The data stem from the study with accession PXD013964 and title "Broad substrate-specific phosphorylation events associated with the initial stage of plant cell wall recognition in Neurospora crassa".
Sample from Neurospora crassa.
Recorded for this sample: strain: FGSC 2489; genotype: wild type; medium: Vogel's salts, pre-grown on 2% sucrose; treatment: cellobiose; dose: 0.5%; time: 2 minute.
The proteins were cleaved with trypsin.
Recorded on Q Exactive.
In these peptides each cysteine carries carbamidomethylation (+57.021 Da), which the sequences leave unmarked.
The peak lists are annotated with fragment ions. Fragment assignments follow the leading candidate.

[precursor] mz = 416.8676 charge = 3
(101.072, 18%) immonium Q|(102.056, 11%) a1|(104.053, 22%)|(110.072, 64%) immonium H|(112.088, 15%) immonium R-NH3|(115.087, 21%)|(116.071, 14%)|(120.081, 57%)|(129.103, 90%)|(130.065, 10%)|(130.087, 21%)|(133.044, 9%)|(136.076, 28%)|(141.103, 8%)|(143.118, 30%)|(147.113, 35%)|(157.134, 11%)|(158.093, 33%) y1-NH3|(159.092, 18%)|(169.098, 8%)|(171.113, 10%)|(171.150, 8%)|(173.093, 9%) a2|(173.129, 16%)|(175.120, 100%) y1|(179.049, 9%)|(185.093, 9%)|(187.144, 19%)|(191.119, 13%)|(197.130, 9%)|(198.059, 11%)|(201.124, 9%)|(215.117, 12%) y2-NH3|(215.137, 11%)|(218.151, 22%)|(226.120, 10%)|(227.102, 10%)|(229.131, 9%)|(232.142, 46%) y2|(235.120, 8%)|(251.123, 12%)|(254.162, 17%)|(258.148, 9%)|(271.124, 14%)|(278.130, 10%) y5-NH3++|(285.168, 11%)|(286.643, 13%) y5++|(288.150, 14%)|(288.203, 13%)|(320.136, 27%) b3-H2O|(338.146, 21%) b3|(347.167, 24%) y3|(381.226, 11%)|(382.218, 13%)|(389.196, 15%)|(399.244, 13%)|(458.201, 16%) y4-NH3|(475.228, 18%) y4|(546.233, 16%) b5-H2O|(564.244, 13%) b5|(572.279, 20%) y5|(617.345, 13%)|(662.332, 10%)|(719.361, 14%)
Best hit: EAHPELPQDGR
Confidence in the match: strong, 90%
Elemental formula: C52H81N17O19
Theoretical neutral mass: 1247.5895 Da
Error: -6.8 ppm
Share of listed intensity explained: 40%
Bonds covered: 7 of 10
Protein: Uridine nucleosidase Urh1 (NCU02055, Q7SDE3)
Stretches of unproven order: E1-H3, P4-E5